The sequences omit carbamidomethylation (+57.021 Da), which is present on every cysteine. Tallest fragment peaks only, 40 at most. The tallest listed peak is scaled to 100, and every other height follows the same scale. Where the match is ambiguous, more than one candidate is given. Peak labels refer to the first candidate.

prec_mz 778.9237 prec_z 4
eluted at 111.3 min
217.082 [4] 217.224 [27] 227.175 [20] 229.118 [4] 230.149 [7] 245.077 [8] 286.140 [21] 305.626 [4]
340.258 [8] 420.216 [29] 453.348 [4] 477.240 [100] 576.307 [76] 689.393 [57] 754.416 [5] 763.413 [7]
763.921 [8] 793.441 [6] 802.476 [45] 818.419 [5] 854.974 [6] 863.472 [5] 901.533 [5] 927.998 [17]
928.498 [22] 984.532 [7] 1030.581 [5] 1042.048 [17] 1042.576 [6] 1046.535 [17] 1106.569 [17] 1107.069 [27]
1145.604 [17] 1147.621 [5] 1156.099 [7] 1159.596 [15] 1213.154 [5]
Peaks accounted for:
  420.216 y(4)
  477.240 y(5) +G
  576.307 y(6) +V
  689.393 y(7) +L
  802.476 y(8) +I
  901.533 y(9) +V
  1030.581 y(10) +E
  1145.604 y(11) +D
  230.149 b(2) +TK
  763.413 b(15)++
  863.472 b(17)++ +LS
  927.998 b(18)++ +E
  984.532 b(19)++ +I
  1042.048 b(20)++ +D
  1106.569 b(21)++ +E
  1156.099 b(22)++ +V
  1107.069 y(22)-H2O++
  754.416 b(15)-H2O++
  854.974 b(17)-NH3++
  217.082 internal-SE
  227.175 internal-IL
  229.118 internal-ID
  245.077 internal-DE
  763.921 b(15)++ isotope
  928.498 b(18)++ isotope
Call: TKTPVRQALSDAGLSLSEIDEVILVGGSTR
ID confidence: 90%
Modifications: none | Bond coverage: 12 of 29 | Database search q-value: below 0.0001 | Source protein: Chaperone protein DnaK (dnaK, O06942) | Protein positions: 286-315 | Order not fixed by the main ion series: T1-K2, T3-S15, L16-S17, G27-R30

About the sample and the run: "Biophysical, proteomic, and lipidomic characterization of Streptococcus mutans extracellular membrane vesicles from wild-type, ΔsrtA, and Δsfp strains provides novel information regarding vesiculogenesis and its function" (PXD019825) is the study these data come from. Taxonomy: Streptococcus mutans serotype C. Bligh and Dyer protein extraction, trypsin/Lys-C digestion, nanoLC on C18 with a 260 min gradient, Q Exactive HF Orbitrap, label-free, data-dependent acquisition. The sample: material: cytoplasmic membrane; medium: Terleckyj defined medium; genotype: sfp deletion. Proteolysis: trypsin. MS instrument: Q Exactive HF.